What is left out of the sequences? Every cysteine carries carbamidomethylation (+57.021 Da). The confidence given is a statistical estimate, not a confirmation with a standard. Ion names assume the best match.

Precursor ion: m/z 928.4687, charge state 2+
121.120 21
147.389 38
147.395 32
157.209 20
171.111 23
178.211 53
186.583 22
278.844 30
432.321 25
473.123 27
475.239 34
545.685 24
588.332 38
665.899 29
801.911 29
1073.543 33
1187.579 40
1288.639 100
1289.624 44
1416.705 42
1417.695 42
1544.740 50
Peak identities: {"475.239": "y3", "588.332": "y4", "1073.543": "y8", "1187.579": "y9", "1288.639": "y10", "1416.705": "y11", "1544.740": "y12", "171.111": "a2"}
Proposed sequence: TPLQQTNLEQDINWR (firm)
Mods: none | Elemental formula: C80H126N24O27 | Monoisotopic mass: 1854.9224 Da | Explained intensity: 45% | Bonds covered: 7 of 14 | Source protein: Protein male-specific lethal-1-like isoform X1 (LOC113495542, A0A7E5VP34) | Protein positions: 587-601 | Precursor neutral mass: 1854.923 Da | Stretches of unproven order: T1-L3, L8-D11, N13-R15

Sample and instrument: Species in the dataset: Spodoptera frugiperda and Trichoplusia ni. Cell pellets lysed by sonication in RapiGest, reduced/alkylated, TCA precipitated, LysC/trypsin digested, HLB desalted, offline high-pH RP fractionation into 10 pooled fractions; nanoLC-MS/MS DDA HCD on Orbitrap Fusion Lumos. Recorded for this sample: strain: High Five; material: cells; extract: tryptic peptides, high pH reversed-phase prefractionated; method: MaxQuant Andromeda peak list, HCD FTMS. Proteins were proteolysed with trypsin. Fragments with a clear isotope pattern were recalculated as singly charged ions.